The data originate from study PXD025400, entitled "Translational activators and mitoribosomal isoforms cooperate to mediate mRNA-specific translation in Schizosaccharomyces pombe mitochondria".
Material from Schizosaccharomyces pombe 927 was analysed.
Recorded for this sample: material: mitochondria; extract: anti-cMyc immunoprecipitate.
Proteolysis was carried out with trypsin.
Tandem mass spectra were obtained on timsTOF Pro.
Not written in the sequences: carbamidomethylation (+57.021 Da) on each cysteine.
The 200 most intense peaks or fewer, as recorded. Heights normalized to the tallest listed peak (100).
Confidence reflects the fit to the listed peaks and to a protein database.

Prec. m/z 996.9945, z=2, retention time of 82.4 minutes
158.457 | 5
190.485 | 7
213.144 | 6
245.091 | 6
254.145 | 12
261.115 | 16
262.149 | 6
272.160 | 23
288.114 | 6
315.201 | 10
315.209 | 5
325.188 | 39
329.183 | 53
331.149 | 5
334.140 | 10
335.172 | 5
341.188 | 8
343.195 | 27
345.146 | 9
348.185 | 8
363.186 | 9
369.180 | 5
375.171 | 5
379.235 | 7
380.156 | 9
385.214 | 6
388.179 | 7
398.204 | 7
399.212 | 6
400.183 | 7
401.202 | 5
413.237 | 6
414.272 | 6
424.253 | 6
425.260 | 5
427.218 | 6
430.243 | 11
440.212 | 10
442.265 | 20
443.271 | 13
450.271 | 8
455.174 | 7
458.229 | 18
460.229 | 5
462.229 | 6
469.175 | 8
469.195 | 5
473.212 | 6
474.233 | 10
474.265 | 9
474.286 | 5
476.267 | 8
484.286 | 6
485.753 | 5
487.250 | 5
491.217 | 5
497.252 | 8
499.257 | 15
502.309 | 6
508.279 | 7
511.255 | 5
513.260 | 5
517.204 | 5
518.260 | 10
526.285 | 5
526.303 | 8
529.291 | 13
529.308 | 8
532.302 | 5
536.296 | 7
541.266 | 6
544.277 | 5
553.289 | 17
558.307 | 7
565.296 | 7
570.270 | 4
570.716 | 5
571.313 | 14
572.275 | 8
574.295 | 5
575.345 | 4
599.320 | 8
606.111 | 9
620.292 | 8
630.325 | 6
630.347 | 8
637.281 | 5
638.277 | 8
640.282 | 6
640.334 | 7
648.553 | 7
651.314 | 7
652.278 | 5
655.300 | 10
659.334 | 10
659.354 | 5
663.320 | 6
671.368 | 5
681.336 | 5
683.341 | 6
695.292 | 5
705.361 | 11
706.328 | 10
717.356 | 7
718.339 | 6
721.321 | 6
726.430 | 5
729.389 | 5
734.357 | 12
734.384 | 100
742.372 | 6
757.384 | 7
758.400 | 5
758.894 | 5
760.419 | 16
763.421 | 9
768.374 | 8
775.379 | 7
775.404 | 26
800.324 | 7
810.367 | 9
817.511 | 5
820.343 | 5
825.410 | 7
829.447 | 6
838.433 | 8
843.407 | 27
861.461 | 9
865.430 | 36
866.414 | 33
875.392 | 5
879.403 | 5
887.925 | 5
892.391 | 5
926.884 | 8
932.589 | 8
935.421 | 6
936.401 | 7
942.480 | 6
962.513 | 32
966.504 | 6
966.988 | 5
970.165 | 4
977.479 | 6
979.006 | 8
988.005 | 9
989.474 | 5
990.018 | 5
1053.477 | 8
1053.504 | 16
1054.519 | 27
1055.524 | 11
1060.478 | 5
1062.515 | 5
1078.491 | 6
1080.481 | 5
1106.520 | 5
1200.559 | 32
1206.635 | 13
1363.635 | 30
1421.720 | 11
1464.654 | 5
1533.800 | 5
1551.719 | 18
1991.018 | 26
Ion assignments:
  474.265 y4
  734.384 y6 +PY
  865.430 y7 +M
  1053.504 y9 +ST
  1200.559 y10 +F
  1363.635 y11 +Y
  1464.654 y12 +T
  1551.719 y13 +S
  272.160 b3 +AIS
  343.195 b4 +A
  442.265 b5 +V
  529.291 b6 +S
  630.347 b7 +T
  620.292 y5-NH3
  717.356 y6-NH3
  518.260 y9-H2O++
  254.145 b3-H2O
  325.188 b4-H2O
  424.253 b5-H2O
  775.404 b8-H2O
  315.201 a4
  414.272 a5
  474.233 int PYNV
  443.271 b5 isotope
Interpretation: AISAVSTYFSTMPYNVNK
Probability correct: 0.99
Modified residues: none; Formula: C90H137N21O28S; Theoretical neutral mass: 1991.9663 Da; Precursor mass error: +4.1 ppm; Cleavages seen: 10 of 17; Protein: Serine hydroxymethyltransferase, mitochondrial (shm2, Q10104); Observed mass: 1991.974 Da; Order not fixed by the main ion series: A1-S3, S10-T11, P13-Y14, N15-K18
Likely interfering peptide: ANGLTISQGWTTANVLESK (2+, m/z 995.52): y3 363.186, y7 760.419, y8 861.461, y9 962.513